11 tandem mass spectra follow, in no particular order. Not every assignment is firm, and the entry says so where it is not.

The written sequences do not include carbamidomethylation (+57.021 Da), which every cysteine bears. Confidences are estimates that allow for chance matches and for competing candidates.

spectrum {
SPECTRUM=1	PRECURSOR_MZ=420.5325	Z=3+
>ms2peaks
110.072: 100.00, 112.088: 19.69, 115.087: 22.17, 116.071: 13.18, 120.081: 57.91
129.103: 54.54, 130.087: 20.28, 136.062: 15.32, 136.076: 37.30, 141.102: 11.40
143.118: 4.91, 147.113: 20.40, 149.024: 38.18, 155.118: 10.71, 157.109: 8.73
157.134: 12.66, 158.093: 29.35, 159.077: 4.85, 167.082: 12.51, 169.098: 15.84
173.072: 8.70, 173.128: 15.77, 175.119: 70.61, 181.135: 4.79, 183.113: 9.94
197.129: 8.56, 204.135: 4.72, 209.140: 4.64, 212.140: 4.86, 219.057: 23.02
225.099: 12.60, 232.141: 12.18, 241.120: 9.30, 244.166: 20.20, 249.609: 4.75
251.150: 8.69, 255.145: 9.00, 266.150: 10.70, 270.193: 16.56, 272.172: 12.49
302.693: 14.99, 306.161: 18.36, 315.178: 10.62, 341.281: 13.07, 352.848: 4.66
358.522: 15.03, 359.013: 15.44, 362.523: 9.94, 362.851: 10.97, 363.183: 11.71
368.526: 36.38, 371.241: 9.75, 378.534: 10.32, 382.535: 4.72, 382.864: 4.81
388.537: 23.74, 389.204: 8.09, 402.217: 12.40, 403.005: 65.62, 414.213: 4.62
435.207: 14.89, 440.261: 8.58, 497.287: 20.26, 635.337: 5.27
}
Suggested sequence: no peptide assigned

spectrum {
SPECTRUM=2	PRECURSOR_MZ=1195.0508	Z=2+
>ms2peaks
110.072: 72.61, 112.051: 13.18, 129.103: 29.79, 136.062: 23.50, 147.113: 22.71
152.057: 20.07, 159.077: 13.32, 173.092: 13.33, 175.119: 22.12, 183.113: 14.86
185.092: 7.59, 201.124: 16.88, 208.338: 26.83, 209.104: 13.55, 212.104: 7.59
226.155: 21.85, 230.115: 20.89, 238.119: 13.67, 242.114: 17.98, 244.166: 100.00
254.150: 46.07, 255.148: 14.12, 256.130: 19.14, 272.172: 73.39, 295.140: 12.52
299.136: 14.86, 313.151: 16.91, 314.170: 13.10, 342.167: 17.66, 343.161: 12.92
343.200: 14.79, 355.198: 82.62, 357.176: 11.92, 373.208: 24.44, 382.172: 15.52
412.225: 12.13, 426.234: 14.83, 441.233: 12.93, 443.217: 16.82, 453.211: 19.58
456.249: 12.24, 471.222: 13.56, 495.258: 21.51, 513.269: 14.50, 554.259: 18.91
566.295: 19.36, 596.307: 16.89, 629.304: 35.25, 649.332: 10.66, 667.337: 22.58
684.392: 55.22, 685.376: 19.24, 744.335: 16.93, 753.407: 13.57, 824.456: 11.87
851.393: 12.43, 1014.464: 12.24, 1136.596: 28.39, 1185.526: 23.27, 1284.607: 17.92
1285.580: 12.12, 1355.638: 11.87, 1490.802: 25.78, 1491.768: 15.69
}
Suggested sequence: unknown

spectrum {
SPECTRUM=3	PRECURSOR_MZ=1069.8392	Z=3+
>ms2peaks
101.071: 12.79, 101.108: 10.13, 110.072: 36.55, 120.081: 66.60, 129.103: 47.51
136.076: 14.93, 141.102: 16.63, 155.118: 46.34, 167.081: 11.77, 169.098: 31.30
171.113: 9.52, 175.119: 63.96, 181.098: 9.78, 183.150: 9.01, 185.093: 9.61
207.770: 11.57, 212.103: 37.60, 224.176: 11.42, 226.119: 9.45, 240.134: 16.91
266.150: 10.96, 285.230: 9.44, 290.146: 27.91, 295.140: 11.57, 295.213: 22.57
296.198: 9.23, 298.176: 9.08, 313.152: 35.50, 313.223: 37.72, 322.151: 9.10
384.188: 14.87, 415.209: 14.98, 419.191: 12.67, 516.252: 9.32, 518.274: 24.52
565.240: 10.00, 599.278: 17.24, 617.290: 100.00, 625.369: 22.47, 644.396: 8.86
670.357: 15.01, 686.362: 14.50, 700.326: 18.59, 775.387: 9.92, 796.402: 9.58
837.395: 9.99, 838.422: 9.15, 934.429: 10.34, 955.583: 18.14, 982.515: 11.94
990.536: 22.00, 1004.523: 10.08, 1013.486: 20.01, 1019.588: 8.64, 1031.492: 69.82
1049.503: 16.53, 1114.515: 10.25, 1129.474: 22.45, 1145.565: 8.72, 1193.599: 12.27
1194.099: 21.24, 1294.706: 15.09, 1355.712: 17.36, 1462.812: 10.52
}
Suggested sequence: no peptide assigned

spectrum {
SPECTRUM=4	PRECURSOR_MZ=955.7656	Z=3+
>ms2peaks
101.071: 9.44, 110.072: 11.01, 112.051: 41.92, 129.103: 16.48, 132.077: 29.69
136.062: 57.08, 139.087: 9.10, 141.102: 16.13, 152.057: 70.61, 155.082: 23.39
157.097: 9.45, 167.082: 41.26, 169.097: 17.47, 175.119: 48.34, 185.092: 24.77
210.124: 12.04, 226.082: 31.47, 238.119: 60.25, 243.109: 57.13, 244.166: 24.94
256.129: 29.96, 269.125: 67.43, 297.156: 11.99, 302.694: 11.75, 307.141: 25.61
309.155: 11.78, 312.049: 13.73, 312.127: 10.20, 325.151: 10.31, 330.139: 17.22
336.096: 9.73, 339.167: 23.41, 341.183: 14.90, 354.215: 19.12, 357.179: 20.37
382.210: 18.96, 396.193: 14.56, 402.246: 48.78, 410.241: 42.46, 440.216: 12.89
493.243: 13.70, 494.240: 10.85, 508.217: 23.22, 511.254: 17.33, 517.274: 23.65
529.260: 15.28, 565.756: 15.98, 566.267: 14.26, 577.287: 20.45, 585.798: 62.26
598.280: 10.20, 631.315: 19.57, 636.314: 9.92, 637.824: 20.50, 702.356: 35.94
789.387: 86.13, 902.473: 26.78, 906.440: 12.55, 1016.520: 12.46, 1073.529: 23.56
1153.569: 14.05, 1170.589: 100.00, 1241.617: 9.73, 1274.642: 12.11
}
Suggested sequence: not identified

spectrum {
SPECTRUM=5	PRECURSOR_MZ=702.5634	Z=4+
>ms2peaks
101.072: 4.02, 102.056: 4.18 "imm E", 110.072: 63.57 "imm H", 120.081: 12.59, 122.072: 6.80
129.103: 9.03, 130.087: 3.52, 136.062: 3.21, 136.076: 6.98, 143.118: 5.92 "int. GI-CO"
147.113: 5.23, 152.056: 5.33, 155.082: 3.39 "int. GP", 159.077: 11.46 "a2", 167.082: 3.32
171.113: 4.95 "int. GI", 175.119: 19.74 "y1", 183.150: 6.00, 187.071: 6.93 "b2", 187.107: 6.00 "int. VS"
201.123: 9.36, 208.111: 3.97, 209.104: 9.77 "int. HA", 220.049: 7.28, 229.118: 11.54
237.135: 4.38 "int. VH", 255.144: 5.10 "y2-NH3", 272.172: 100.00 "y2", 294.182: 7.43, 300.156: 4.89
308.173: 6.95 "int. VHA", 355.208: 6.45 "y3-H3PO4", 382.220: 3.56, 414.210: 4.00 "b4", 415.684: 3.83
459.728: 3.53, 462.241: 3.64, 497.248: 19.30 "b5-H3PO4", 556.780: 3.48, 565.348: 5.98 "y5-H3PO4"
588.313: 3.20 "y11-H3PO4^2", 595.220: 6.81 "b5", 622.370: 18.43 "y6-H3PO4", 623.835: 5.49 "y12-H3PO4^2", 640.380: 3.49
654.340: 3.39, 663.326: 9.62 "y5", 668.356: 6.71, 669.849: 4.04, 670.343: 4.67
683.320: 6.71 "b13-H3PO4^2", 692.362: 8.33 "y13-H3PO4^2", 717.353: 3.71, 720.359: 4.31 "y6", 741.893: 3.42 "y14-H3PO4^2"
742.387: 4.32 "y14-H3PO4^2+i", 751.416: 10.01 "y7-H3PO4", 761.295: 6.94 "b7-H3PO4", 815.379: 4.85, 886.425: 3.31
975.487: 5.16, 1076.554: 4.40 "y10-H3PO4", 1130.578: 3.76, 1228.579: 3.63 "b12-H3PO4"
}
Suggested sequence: DAART[+79.9663]PS[+79.9663]PTGIVHAVSTHEGPIT[+79.9663]PR
P(correct): 95%

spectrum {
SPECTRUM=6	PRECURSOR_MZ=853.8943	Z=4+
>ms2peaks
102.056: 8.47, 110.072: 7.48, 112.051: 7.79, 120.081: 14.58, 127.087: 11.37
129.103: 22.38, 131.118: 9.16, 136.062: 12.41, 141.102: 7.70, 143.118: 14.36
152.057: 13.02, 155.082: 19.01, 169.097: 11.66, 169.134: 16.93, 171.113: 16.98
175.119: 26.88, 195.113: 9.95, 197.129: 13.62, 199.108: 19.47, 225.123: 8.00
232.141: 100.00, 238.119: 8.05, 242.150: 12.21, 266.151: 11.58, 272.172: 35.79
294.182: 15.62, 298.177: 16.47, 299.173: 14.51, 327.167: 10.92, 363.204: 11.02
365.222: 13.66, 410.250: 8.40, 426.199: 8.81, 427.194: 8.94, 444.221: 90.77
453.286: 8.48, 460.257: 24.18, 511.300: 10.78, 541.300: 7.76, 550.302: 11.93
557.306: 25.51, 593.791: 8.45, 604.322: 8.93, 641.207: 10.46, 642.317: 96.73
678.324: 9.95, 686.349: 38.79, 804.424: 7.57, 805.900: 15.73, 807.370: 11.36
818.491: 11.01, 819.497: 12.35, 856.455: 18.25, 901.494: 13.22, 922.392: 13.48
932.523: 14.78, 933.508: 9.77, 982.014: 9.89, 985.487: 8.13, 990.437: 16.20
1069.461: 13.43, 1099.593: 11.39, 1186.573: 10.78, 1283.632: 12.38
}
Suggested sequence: unidentified

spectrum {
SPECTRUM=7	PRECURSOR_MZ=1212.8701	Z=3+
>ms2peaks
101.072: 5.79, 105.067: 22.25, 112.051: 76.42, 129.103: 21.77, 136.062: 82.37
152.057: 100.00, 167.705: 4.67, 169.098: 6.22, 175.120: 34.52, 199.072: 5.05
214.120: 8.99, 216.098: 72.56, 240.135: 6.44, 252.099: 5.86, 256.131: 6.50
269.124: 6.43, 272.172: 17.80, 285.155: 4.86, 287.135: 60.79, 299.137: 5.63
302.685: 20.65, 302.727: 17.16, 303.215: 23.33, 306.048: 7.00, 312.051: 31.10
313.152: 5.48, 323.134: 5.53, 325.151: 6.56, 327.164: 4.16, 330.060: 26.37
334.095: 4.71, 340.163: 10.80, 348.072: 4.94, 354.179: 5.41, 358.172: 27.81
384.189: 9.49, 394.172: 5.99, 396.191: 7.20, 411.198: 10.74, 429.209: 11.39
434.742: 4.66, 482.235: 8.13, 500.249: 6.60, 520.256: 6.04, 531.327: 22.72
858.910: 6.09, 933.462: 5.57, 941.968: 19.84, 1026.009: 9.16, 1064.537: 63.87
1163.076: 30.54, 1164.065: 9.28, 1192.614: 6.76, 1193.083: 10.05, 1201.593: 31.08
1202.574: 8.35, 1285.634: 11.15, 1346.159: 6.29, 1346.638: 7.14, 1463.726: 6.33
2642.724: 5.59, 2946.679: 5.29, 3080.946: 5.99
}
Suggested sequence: unidentified

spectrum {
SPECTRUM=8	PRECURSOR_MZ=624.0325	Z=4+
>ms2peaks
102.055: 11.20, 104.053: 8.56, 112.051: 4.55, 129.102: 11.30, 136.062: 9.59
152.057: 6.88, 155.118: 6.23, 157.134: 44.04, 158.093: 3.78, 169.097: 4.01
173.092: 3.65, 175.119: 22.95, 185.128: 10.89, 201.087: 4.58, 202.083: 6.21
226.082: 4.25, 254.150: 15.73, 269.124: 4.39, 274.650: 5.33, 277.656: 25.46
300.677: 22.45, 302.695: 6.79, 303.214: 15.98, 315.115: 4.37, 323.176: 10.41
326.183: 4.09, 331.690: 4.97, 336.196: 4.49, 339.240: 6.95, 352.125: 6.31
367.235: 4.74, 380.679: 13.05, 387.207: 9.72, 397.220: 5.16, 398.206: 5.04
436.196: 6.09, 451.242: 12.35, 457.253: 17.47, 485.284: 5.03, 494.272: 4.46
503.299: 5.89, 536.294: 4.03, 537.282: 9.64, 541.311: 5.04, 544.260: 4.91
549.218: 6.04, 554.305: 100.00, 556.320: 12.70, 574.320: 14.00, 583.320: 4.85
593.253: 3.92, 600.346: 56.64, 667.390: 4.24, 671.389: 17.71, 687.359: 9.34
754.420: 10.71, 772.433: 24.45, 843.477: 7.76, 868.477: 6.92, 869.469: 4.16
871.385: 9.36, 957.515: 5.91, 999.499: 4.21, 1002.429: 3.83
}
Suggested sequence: none found

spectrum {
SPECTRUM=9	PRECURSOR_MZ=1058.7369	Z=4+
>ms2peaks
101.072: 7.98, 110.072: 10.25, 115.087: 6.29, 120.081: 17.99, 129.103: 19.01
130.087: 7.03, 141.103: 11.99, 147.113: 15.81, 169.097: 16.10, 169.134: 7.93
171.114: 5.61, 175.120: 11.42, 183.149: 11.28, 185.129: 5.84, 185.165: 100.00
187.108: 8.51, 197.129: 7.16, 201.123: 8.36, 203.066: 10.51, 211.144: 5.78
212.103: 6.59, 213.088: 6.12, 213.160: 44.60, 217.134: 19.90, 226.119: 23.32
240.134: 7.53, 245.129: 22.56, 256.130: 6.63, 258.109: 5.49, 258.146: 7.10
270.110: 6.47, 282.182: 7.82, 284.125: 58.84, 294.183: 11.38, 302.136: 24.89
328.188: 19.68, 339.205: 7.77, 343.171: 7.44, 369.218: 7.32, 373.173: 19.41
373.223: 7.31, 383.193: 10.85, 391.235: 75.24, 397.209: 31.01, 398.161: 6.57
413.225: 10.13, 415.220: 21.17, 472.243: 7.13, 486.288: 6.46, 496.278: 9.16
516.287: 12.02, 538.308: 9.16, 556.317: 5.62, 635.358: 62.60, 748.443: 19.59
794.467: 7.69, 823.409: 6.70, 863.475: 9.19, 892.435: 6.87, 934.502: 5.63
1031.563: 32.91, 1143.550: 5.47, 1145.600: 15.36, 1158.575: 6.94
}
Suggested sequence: not identified

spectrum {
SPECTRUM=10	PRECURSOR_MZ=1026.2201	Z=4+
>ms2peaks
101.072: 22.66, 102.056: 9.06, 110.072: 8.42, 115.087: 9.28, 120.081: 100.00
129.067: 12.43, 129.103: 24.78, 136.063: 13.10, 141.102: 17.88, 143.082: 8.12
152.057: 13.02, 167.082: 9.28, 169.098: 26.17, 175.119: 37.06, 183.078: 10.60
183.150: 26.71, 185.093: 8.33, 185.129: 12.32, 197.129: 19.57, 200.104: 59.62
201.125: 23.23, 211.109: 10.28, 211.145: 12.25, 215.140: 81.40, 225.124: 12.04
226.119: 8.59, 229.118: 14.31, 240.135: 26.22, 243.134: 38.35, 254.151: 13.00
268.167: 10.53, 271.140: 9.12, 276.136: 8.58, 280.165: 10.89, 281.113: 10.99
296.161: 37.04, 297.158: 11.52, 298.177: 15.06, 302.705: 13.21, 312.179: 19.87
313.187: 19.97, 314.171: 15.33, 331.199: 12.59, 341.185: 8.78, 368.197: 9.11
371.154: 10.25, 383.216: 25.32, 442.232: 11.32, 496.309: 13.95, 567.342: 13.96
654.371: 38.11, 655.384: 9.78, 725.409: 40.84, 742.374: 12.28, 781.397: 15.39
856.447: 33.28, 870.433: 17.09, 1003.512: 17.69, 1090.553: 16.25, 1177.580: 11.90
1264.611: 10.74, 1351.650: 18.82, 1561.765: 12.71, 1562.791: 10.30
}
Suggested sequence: no reliable match

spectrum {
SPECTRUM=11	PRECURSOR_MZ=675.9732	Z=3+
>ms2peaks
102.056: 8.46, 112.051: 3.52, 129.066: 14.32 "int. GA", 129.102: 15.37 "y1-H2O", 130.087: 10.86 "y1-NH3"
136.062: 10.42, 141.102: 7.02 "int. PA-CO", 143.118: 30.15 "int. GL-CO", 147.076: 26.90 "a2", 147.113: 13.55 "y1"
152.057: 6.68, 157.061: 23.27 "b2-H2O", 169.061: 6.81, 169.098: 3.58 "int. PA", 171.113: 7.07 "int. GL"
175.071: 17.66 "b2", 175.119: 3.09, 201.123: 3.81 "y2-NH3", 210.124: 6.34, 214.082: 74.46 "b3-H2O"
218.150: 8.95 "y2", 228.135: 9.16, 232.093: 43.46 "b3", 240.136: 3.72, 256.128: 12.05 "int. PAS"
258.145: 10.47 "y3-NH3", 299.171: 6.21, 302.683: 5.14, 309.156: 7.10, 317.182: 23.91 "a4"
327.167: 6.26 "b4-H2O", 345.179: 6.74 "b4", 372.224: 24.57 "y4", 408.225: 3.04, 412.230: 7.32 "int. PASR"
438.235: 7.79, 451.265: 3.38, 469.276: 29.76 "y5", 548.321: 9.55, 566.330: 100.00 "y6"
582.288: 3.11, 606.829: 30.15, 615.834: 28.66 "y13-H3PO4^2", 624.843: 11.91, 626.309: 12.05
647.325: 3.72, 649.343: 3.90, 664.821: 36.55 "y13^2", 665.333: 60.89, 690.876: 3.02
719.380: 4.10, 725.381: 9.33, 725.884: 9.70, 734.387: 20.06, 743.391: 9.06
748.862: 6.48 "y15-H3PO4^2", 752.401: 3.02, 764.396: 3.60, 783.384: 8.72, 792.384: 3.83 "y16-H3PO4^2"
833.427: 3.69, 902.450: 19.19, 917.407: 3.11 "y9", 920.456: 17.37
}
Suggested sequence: SSGLSS[+79.9663]VPASRPSS[+79.9663]PPPGAK
P(correct): 75%
Lower-ranked matches: SSGLSS[+79.9663]VPASRPS[+79.9663]SPPPGAK, probability 15%
The doubt is over which residue is modified.

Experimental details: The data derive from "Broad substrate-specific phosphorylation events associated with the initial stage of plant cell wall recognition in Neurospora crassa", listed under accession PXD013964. Source organism: Neurospora crassa. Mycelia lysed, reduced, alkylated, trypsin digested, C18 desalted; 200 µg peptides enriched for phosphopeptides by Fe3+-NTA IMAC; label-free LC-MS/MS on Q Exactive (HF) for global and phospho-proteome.